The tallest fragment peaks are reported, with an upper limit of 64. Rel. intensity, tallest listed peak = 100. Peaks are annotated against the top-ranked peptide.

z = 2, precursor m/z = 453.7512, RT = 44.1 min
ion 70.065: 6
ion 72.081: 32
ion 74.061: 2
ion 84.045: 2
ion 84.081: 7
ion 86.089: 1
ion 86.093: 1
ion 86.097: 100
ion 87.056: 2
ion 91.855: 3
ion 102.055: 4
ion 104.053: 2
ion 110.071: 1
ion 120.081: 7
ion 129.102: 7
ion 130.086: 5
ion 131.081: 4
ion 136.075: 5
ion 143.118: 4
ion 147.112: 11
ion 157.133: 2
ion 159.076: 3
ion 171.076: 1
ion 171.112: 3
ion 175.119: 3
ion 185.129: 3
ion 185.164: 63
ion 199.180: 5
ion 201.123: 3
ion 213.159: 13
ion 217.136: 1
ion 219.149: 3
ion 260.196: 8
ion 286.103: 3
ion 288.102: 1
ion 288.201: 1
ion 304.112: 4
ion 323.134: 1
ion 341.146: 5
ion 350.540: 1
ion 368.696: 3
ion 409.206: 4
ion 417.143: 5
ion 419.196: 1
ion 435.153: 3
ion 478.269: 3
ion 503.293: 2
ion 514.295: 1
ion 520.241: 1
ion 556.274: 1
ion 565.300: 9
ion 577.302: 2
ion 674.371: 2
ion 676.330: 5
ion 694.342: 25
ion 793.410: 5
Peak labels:
mz,ion
147.112,y1 +K
260.196,y2 +I
478.269,y4 +SM
565.300,y5 +S
694.342,y6 +E
793.410,y7 +V
213.159,b2 +LV
129.102,y1-H2O
130.086,y1-NH3
676.330,y6-H2O
185.164,a2
286.103,int ESS-H2O
304.112,int ESS
419.196,int SSMI
435.153,int ESSM
72.081,imm V
84.045,imm E-H2O
84.081,imm K-NH3
86.097,imm L/I
102.055,imm E
104.053,imm M
Interpretation: LVESSMIK
Chance of being right: 99%
PTMs: none | Precursor mass error: -1.5 ppm | Bond coverage: 6 of 7 | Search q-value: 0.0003 | Protein: Trehalose synthase complex regulatory subunit TPS3 (TPS3, P38426) | Residues: 28-35 | Species: Saccharomyces cerevisiae | Residues the ladder does not order: S5-M6

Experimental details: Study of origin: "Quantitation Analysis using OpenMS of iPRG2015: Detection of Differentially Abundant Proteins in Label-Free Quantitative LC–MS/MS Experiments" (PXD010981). Biological source: Saccharomyces cerevisiae. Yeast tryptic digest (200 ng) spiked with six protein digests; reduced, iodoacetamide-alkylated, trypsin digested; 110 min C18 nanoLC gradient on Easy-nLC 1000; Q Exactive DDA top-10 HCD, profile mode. Proteolytic enzyme: trypsin. Fragment spectra were generated by HCD and measured on Q Exactive.